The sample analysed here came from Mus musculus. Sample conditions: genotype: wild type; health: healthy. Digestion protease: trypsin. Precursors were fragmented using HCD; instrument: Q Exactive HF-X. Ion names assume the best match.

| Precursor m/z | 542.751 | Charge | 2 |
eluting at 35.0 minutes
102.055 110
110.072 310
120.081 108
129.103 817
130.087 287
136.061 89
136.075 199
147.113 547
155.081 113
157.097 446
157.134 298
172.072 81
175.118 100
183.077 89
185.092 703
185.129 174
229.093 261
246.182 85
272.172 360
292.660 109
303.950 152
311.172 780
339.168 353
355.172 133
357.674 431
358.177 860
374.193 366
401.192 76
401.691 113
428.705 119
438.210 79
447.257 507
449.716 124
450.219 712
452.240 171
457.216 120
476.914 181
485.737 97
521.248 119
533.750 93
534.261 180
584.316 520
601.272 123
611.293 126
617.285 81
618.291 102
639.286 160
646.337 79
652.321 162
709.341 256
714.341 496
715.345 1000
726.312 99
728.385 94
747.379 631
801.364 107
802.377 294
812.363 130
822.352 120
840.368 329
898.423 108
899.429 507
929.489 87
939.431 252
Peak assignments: none
Assignment: no peptide assigned
Observed mass: 1083.487 Da